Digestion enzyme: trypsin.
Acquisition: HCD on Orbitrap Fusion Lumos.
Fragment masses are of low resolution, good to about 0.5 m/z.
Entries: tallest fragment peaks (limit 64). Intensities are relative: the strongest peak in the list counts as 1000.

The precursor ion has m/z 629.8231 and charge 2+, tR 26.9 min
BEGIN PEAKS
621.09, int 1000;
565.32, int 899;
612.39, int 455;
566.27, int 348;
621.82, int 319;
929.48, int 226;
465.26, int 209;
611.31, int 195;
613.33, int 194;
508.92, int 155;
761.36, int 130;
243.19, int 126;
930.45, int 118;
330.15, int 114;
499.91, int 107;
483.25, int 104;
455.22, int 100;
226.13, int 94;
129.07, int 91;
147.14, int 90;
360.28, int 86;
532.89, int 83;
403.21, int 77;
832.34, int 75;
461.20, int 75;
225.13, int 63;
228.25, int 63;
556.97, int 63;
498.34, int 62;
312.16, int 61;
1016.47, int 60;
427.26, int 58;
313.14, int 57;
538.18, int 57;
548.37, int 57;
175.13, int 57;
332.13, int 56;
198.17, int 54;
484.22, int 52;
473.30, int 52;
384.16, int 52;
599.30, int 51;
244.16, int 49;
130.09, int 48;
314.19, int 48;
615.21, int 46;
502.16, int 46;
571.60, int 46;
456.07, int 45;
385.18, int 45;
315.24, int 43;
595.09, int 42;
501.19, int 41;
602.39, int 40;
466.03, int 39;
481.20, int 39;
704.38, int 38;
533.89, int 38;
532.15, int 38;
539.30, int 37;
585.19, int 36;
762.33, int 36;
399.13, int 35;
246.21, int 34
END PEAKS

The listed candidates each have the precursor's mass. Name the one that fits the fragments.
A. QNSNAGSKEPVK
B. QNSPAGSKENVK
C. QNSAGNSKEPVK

Candidate B.

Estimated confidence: very high
Fragment ions: 147.14 y1, 246.21 y2, 360.28 y3, 704.38 y6, 761.36 y7, 929.48 y9, 465.26 y9^2, 1016.47 y10, 508.92 y10^2, 243.19 b2, 330.15 b3, 427.26 b4, 498.34 b5, 129.07 y1-H2O, 228.25 y2-H2O, 599.30 y5-H2O, 499.91 y10-H2O^2, 225.13 b2-H2O, 226.13 b2-NH3, 312.16 b3-H2O, 481.20 b5-NH3, 538.18 b6-NH3, 399.13 a4, 621.09 prec-H2O^2, 762.33 y7 M+1, 930.45 y9 M+1